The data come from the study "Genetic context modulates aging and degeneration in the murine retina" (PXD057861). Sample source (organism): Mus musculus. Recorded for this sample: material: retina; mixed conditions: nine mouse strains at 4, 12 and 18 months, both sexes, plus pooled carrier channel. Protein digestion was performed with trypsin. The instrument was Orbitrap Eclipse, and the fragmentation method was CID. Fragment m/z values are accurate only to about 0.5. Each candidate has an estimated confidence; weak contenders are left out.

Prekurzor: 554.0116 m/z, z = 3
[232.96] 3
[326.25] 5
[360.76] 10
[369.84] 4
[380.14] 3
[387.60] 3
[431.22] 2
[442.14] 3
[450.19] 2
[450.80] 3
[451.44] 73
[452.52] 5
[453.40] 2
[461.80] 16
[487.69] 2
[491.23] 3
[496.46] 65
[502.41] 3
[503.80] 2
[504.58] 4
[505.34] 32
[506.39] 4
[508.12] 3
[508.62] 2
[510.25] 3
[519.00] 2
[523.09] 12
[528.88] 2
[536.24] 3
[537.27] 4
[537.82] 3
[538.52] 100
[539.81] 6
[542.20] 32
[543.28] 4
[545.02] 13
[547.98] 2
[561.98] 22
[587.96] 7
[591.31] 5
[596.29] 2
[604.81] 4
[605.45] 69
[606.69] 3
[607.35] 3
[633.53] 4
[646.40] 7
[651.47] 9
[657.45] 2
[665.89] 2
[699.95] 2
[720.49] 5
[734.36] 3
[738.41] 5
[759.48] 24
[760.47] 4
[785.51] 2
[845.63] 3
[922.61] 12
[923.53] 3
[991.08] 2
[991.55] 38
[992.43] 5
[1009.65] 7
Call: [TMTpro]-ILDLYSLSK[TMTpro] (prob. 0.99)
Molecular formula: C65[13C]14H132N12[15N]4O21; Precursor mass error: +1.5 ppm; Intensity explained: 66%; Backbone bonds with an ion: 6 of 8; Protein match: Lysine-specific demethylase 5C (Kdm5c, P41230); Residues: 109-117; Protein's organism: Mus musculus; Precursor neutral mass: 1659.013 Da; Order not shown by the fragments: I1-D3
Matched peaks:
[232.96] 3 ?
[326.25] 5 ?
[360.76] 10 y4-H2O++
[369.84] 4 y4++
[380.14] 3 ?
[387.60] 3 ?
[431.22] 2 ?
[442.14] 3 ?
[450.19] 2 ?
[450.80] 3 ?
[451.44] 73 y1 or y5++
[452.52] 5 ?
[453.40] 2 ?
[461.80] 16 b5++
[487.69] 2 ?
[491.23] 3 ?
[496.46] 65 b6-H2O++
[502.41] 3 ?
[503.80] 2 ?
[504.58] 4 ?
[505.34] 32 b6++
[506.39] 4 ?
[508.12] 3 ?
[508.62] 2 ?
[510.25] 3 ?
[519.00] 2 ?
[523.09] 12 ?
[528.88] 2 ?
[536.24] 3 ?
[537.27] 4 ?
[537.82] 3 ?
[538.52] 100 y2
[539.81] 6 ?
[542.20] 32 ?
[543.28] 4 ?
[545.02] 13 ?
[547.98] 2 ?
[561.98] 22 b7++
[587.96] 7 ?
[591.31] 5 ?
[596.29] 2 ?
[604.81] 4 ?
[605.45] 69 b8++
[606.69] 3 ?
[607.35] 3 ?
[633.53] 4 ?
[646.40] 7 b3
[651.47] 9 y3
[657.45] 2 ?
[665.89] 2 ?
[699.95] 2 ?
[720.49] 5 ?
[734.36] 3 ?
[738.41] 5 y4
[759.48] 24 b4
[760.47] 4 b4 M+1
[785.51] 2 ?
[845.63] 3 ?
[922.61] 12 b5
[923.53] 3 b5 M+1
[991.08] 2 ?
[991.55] 38 ?
[992.43] 5 ?
[1009.65] 7 b6